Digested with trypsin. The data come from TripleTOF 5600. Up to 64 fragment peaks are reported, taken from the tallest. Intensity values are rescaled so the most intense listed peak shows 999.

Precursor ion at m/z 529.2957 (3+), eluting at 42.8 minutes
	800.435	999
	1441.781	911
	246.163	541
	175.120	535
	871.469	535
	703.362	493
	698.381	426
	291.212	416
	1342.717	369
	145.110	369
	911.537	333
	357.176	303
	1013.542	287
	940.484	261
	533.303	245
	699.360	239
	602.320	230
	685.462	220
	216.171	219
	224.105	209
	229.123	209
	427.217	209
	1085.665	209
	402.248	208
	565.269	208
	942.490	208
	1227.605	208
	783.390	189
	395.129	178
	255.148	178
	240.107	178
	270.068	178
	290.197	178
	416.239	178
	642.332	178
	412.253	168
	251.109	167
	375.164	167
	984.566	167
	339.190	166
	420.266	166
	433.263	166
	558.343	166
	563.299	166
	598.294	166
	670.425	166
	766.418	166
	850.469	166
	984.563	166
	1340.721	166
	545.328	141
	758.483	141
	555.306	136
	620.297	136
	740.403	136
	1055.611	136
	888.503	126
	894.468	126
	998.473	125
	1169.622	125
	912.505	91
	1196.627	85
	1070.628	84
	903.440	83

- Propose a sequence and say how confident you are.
  [iTRAQ4plex]-VVSERAPTVQEAR, probability 99%

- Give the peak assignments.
  cleaved tag at 145.110; y1 at 175.120; VQE internal at 357.176; b7-H2O^2 at 433.263; b9-H2O^2 at 533.303; y5 at 602.320; b5-NH3 at 698.381; y6 at 703.362; y7-NH3 at 783.390; y7 at 800.435; y8 at 871.469; b8 at 984.563; b11 at 1340.721; y12 at 1342.717

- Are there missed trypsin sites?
  1 missed: after R5.

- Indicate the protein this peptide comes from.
  Bifunctional purine biosynthesis protein PurH (purH, B5EL42), residues 394 to 406.